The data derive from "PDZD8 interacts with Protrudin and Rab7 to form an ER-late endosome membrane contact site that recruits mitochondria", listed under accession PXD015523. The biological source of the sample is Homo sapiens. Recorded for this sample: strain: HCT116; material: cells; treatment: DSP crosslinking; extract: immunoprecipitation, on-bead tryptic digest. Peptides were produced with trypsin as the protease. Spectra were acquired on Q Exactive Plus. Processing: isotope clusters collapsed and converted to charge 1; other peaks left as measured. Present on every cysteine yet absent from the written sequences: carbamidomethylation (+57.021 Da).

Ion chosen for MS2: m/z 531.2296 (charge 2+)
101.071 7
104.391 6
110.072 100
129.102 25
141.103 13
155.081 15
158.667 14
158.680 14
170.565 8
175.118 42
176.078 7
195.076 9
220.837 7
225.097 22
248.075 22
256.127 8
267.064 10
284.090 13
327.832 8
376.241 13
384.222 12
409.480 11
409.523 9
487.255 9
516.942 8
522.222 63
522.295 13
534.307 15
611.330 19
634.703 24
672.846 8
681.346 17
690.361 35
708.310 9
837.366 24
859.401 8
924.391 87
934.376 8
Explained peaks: 175.118 y1+ +R, 708.310 y5+, 837.366 y6+ +E, 924.391 y7+ +S, 225.097 b2+ +HS, 522.222 precursor-H2O++, 110.072 Imm-H
Sequence: HSEEMICR - high, 98%
Mods: only the fixed ones; Molecular formula: C41H68N14O15S2; Precursor mass error: +1.6 ppm; Explained intensity: 47%; Cleavages seen: 4 of 7; Measured neutral mass: 1060.445 Da